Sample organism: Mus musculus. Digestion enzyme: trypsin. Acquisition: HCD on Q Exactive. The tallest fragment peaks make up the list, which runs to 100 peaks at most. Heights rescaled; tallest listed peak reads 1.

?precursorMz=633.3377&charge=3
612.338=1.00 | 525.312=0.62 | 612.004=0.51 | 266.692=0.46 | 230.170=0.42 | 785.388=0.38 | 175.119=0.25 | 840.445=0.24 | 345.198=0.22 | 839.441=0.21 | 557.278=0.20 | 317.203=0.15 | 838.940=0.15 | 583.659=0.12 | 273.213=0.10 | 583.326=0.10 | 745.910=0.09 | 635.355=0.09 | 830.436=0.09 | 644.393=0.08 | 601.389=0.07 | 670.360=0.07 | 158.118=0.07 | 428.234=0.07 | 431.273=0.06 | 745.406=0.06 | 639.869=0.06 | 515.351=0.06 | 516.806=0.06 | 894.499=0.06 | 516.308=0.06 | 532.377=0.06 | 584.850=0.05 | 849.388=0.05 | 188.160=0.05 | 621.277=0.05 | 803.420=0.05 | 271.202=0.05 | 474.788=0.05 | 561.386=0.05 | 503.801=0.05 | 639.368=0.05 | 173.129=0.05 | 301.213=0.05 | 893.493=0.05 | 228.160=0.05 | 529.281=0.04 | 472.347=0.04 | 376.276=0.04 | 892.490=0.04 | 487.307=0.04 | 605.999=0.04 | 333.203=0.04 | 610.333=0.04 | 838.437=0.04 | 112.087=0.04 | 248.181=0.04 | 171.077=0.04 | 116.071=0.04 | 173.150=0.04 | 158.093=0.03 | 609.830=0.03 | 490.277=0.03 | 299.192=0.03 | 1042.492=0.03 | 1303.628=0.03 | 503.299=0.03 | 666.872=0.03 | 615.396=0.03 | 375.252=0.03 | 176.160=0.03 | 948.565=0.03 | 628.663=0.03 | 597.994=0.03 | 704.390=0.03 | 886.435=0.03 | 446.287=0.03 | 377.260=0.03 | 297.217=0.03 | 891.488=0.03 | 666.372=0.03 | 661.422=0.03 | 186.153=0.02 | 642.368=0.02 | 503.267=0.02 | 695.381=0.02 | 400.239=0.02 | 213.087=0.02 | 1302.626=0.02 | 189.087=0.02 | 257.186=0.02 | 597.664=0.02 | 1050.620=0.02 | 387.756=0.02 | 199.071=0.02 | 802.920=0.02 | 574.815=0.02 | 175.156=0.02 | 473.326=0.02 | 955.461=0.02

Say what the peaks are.
112.09	immonium R-NH3
158.09	y1-NH3
175.12	y1
230.17	tag ion
266.69	y2++
317.20	a1
345.20	b1
387.76	y4++
428.23	b2-CH4SO
431.27	y5++
474.79	y6++
515.35	y2-NH3
516.31	y7-H2O++
516.81	y7-H2O++ isotope
525.31	y7++
532.38	y2
557.28	b3-CH4SO
612.00	p-CH4SO+++
612.34	p-CH4SO+++ isotope
621.28	b3
639.37	y9++
639.87	y9++ isotope
644.39	y3-NH3
661.42	y3
670.36	b4-CH4SO
695.38	y10-NH3++
785.39	b5-CH4SO
849.39	b5
886.44	b6-CH4SO
948.57	y6
1302.63	b10-CH4SO
1303.63	b10-CH4SO isotope

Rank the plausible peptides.
(+229.16)-DM(+15.99)ELDTSSIEK(+229.16)R, 99%

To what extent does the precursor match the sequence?
m/z calculated: 633.3362. Resulting error: +2.3 ppm.